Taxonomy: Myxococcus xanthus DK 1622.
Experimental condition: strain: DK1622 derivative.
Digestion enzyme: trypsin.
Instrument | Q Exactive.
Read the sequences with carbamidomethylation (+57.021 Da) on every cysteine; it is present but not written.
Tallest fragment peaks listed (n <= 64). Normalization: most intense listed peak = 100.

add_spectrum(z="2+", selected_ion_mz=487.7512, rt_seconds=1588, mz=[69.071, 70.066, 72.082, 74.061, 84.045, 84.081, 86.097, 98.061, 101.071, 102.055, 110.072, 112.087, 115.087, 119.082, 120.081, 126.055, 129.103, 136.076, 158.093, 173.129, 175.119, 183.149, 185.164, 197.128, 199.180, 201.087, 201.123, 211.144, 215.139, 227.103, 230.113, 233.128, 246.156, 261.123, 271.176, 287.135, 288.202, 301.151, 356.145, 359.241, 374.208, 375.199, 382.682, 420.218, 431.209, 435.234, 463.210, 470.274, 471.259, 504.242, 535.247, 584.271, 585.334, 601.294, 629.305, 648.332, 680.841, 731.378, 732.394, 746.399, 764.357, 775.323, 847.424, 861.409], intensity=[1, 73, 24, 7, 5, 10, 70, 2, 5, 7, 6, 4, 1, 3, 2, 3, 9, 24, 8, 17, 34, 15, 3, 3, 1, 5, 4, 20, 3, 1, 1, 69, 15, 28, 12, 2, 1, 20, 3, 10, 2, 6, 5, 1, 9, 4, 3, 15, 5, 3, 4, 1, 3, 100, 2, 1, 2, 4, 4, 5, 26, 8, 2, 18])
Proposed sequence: IPYPEEAR
Confidence in the match: 99%
Mods: none | Chemical formula: C44H67N11O14 | Bond coverage: 7 of 7 | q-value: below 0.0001 | Neutral mass: 973.488 Da | Residues the ladder does not order: none
Peaks accounted for:
y1: 175.119
y2: 246.156
y3: 375.199
y4: 504.242
y5: 601.294
y5 2+: 301.151
y6: 764.357
y6 2+: 382.682
y7: 861.409
y7 2+: 431.209
b2: 211.144
b3: 374.208
b4: 471.259
y1-NH3: 158.093
y5-NH3: 584.271
a2: 183.149
internal EA: 201.087
internal PE: 227.103
internal PY-CO: 233.128
internal PY: 261.123
internal PEE: 356.145
imm P: 70.066
imm E-H2O: 84.045
imm L/I: 86.097
imm E: 102.055
imm R-NH3: 112.087
imm Y: 136.076